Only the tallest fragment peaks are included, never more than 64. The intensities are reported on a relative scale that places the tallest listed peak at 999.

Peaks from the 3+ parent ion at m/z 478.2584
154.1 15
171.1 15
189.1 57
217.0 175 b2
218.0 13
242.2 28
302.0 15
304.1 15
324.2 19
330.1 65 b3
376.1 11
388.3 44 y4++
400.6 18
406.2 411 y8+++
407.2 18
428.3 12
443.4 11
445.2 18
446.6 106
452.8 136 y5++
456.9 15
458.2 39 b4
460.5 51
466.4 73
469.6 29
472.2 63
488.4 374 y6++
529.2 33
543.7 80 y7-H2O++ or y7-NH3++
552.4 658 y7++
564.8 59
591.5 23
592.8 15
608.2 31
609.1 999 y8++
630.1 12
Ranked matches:
  SEIQAEQDRK[+229.1629] (prob. 0.99)
Bonds covered: 5 of 9
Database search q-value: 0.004
Observed mass: 1431.753 Da
Residues whose order the peaks leave open: S1-E2, Q7-K10

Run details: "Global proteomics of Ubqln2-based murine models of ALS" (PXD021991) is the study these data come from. The study covers Homo sapiens and Mus musculus. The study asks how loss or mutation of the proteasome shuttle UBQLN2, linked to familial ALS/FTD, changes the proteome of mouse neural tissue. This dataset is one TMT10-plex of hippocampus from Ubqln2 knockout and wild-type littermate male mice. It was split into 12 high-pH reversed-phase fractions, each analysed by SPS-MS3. Conditions of this sample: material: hippocampus; tmt channels: Ubqln2 knockout and wild type littermates mixed; method: TMT10-plex SPS-MS3, Orbitrap Fusion; fraction: 4. For digestion, trypsin was used. Fragmentation method: CID. Fragment tolerance: 0.5 m/z.